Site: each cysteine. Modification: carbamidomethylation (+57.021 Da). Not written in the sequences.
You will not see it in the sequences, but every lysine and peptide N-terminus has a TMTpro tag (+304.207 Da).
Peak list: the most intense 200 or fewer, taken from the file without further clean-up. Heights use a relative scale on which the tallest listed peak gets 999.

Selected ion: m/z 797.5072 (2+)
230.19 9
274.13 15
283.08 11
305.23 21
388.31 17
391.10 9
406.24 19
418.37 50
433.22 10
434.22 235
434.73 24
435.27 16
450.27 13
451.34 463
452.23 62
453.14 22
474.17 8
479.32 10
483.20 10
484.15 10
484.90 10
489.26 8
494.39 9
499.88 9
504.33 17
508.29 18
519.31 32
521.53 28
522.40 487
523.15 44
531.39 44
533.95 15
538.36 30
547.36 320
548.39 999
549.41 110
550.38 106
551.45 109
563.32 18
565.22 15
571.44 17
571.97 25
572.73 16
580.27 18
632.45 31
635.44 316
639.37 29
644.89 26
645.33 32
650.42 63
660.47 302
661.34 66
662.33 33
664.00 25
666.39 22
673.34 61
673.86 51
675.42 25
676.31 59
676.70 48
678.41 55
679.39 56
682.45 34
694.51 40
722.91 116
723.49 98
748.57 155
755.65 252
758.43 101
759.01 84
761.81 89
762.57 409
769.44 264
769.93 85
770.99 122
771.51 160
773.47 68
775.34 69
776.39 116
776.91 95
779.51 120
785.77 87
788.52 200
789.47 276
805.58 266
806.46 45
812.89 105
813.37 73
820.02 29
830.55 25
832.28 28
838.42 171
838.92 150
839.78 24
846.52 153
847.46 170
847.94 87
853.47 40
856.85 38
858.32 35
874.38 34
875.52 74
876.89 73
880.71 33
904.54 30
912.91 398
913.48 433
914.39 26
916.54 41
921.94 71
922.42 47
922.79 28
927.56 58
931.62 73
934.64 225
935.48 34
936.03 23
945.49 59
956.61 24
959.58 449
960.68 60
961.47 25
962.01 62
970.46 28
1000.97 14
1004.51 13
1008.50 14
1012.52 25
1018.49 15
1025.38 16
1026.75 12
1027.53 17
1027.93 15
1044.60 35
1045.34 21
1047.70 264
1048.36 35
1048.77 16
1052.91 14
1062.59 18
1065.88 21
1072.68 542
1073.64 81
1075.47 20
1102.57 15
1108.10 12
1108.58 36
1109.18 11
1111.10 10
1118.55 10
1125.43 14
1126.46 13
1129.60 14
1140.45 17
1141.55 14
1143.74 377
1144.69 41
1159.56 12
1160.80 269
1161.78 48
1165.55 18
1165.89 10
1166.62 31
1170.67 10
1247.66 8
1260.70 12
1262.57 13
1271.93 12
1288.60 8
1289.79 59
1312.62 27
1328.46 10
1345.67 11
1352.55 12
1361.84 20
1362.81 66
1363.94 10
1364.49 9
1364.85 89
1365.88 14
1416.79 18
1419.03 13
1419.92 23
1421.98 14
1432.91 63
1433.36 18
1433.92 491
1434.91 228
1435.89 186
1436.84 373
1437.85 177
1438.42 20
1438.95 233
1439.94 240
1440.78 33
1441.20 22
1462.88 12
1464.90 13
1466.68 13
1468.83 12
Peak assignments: {"451.34": "y1+", "522.40": "y2+", "635.44": "y3+", "748.57": "y4+", "805.58": "y5+", "934.64": "y6+", "1047.70": "y7+", "1160.80": "y8+", "434.22": "b1+", "547.36": "b2+", "660.47": "b3+", "789.47": "b4+", "846.52": "b5+", "959.58": "b6+", "1072.68": "b7+", "1143.74": "b8+", "916.54": "y6-H2O+", "771.51": "b4-H2O+", "519.31": "a2+", "632.45": "a3+", "931.62": "a6+", "452.23": "y1+ isotope", "661.34": "b3+ isotope", "806.46": "y5+ isotope", "935.48": "y6+ isotope", "960.68": "b6+ isotope", "1073.64": "b7+ isotope", "1144.69": "b8+ isotope", "1161.78": "y8+ isotope"}
First choice: EILEGLIAK - 0.99
Modified residues: only the fixed ones
Chemical formula: C61[13C]14H130N12[15N]4O20
Monoisotopic mass: 1592.9998 Da
Mass error: +0.0 ppm
Intensity explained: 36%
Backbone bonds with an ion: 8 of 8

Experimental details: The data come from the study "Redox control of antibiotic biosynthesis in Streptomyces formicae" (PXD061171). The sample was sourced from Streptomyces formicae. Sample conditions: material: whole-cell biomass; medium: SFM agar; time: 5 days growth. Digestion: trypsin. The mass spectrometer used was Orbitrap Eclipse, with CID as the fragmentation method. Fragment tolerance: 0.5 m/z.